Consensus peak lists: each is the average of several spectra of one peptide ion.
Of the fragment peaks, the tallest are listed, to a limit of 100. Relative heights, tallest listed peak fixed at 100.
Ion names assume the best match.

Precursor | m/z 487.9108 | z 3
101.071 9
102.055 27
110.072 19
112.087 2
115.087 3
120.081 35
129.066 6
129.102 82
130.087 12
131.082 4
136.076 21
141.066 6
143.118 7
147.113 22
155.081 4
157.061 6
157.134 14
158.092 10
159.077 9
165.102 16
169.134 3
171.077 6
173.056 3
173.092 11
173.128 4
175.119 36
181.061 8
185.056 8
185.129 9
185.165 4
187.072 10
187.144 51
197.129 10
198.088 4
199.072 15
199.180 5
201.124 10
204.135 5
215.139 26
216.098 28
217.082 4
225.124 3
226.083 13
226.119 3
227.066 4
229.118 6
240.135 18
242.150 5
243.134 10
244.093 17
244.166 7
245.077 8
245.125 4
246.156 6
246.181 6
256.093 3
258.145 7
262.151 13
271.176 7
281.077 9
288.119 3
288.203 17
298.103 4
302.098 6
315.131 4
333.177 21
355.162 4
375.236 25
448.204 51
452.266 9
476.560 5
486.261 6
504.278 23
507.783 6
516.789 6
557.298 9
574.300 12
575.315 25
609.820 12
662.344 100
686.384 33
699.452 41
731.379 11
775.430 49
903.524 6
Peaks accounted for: 102.055 (imm(E)), 112.087 (imm(R-NH3)), 158.092 (y1-NH3), 175.119 (y1), 216.098 (a2), 226.083 (b2-H2O), 227.066 (b2-NH3), 244.093 (b2), 245.125 (y2-NH3), 262.151 (y2), 288.119 (int. SAE), 298.103 (b3-NH3), 315.131 (b3), 375.236 (y3), 452.266 (y8^2), 486.261 (y4-H2O), 504.278 (y4), 507.783 (y9-H2O^2), 516.789 (y9^2), 574.300 (y10^2), 575.315 (y5), 609.820 (y11^2), 662.344 (y6), 775.430 (y7), 903.524 (y8)
Best match: NEADEKLSAELSR
Estimated confidence: firm, 99%
Theoretical neutral mass: 1460.7107 Da
Species: Escherichia coli
Order not fixed by the main ion series: N1-E2

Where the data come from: Source organism: Escherichia coli. Dissociation method: HCD.